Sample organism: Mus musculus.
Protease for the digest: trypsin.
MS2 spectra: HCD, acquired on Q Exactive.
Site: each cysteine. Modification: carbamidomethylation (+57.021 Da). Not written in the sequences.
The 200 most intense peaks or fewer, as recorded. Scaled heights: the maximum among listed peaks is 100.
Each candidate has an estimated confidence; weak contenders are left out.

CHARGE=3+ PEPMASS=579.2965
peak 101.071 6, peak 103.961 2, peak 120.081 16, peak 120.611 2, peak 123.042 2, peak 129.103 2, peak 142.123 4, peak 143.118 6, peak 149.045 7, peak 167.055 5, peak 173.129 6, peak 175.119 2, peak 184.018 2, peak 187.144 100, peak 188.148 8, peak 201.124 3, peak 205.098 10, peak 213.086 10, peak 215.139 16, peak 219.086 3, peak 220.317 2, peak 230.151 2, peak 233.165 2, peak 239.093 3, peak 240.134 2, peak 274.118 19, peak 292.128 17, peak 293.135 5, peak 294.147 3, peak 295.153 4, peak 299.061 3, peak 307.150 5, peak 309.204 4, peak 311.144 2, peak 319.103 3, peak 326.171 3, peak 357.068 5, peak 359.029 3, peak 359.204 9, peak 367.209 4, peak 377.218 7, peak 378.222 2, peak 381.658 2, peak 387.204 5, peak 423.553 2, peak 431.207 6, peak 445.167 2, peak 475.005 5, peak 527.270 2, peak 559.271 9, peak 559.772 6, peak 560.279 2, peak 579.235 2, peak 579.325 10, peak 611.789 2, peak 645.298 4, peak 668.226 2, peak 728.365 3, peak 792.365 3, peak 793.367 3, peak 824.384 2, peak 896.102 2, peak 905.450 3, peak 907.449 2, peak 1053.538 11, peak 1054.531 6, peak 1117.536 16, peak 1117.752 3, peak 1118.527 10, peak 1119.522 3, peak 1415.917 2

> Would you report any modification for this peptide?
Yes. To be listed: oxidation on M14.

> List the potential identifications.
TIFGSIPDIFDVHM[+15.9949]K
How sure: 99%

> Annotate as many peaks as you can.
F immonium at 120.081, y1-H2O at 129.103, SI-CO internal at 173.129, a2 at 187.144, a2 iso1 at 188.148, SI internal at 201.124, FG internal at 205.098, PD internal at 213.086, b2 at 215.139, y2-CH4SO at 230.151, FGS-H2O internal at 274.118, FGS internal at 292.128, y2 at 294.147, IPD internal at 326.171, y3-CH4SO at 367.209, y3 at 431.207, y9-CH4SO++ at 527.270, y9++ at 559.271, y9++ iso1 at 559.772, y5 at 645.298, y6 at 792.365, y6 iso1 at 793.367, y7 at 905.450, y9-CH4SO at 1053.538, y9 at 1117.536

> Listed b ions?
b2.

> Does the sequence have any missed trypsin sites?
Missed sites: 0.

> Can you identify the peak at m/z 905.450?
Ion: y7. m/z: 905.450. Corresponds to the last 7 residues (IFDVHMK), charge 1+.

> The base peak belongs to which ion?
m/z 187.144: a2, the first 2 residues (TI), charge 1+, minus CO.